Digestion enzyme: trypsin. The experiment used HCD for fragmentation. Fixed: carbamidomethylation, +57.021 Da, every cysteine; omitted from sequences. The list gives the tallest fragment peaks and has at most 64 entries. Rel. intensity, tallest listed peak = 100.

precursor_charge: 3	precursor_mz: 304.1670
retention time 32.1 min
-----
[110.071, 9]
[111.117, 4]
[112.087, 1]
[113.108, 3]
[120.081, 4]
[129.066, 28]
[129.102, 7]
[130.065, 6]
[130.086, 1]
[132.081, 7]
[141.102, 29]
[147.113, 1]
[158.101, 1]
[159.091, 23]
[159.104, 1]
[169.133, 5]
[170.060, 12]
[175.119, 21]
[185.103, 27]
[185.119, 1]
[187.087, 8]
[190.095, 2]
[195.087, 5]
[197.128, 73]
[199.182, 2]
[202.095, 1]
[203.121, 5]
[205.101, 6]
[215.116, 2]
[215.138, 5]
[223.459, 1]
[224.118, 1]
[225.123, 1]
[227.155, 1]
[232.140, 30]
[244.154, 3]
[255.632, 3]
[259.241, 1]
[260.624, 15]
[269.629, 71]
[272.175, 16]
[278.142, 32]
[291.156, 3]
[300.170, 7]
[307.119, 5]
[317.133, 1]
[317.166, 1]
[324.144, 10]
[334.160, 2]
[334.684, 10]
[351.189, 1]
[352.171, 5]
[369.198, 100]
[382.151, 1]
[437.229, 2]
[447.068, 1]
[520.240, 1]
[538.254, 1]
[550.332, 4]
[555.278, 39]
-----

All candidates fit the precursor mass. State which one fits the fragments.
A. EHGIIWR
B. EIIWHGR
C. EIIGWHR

Answer: B, EIIWHGR. Ion types: b and y; matched: 1 for A, 7 for B and 4 for C.

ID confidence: almost certain, 99%
Annotation: 110.071 = Imm-H, 112.087 = Imm-R-NH3, 159.091 = Imm-W, 175.119 = y1, 185.103 = y3^2, 195.087 = int. HG, 215.116 = y2-NH3, 215.138 = a2, 223.459 = y5^3, 225.123 = b2-H2O, 232.140 = y2, 269.629 = y4-NH3^2, 272.175 = int. IW-CO, 278.142 = y4^2, 300.170 = int. IW, 324.144 = int. WH, 334.684 = y5^2, 351.189 = y3-H2O, 352.171 = y3-NH3, 369.198 = y3, 437.229 = int. IWH, 538.254 = y4-NH3, 555.278 = y4